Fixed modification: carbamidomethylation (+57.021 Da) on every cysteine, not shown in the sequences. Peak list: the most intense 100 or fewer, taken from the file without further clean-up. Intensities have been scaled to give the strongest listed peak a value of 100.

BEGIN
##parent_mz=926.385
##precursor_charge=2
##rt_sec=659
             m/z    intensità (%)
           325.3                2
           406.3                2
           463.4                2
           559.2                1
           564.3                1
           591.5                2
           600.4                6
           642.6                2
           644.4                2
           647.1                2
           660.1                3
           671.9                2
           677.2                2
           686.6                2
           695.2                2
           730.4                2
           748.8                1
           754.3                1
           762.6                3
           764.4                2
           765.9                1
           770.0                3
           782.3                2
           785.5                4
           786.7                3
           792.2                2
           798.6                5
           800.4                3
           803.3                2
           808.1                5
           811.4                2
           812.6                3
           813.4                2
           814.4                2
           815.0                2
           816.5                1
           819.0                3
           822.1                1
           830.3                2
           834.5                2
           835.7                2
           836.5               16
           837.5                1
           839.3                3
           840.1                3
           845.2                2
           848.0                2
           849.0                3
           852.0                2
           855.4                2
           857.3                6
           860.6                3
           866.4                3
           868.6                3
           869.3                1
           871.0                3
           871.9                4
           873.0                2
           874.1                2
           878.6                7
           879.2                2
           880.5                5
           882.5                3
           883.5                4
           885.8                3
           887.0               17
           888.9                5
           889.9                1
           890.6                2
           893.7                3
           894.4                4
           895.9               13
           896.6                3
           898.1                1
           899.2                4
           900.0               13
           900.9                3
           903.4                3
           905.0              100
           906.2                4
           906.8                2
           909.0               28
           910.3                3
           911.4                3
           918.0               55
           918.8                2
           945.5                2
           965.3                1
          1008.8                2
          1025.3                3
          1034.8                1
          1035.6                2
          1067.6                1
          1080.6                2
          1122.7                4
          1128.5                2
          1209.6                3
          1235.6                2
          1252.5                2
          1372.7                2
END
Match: (carb)-HGSSSGSSSSYGQHGSGSR (fairly confident, 85%)
PTMs: carbamylation on the N-terminus | Matched intensity: 7% | Cleavages seen: 6 of 18 | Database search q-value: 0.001 | Protein match: Hornerin (HRNR, Q86YZ3)
Peaks accounted for:
* 463.4 = y5
* 600.4 = y6
* 785.5 = y8
* 836.5 = y18(2+)
* 1122.7 = y11
* 1209.6 = y12

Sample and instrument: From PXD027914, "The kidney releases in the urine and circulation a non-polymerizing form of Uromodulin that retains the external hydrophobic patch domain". Sample species: Homo sapiens. The sample: method: Orbitrap Fusion Lumos, trypsin digest, CID. Enzyme used for proteolysis: trypsin. Dissociation method: CID. Fragment tolerance: 0.5 m/z.